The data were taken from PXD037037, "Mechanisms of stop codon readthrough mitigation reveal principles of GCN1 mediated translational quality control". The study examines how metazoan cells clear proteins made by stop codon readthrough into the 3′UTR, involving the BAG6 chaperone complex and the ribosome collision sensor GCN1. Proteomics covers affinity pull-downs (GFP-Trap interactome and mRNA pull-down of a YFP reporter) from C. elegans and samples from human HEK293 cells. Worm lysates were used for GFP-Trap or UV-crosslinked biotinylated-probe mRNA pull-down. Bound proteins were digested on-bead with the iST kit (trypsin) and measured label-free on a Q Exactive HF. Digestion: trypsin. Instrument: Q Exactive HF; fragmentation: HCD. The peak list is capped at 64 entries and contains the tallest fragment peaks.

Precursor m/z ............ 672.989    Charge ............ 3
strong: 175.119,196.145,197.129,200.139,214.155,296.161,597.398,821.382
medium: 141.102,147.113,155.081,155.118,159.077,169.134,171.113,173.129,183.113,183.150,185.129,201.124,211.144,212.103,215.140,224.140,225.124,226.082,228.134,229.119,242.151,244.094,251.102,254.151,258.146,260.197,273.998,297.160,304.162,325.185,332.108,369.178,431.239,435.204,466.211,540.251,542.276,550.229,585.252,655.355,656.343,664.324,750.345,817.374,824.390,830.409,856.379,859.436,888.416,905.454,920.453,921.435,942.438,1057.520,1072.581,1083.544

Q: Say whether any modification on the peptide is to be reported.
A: Yes, the peptide has carbamidomethylation on C16.

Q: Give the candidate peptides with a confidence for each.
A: QIAAFDENAHVASIDC[Carbamidomethyl]QK (prob. 99%)

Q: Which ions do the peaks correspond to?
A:
y(1): 147.113
a(2): 214.155
b(2)-H2O: 224.140
b(2)-NH3: 225.124
b(2): 242.151
y(2)-NH3: 258.146
b(3)-NH3: 296.161
y(3): 435.204
b(10)-H2O^2+: 540.251
y(4): 550.229
y(6): 750.345
y(14)^2+: 817.374
y(7): 821.382
y(16)^2+: 888.416
y(8): 920.453
b(9)-H2O: 942.438
y(9): 1057.520

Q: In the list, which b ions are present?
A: b2.

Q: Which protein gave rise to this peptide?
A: DnaJ homolog subfamily C member 10 (dnj-27, Q9XWE1, Caenorhabditis elegans), residues 597 to 614.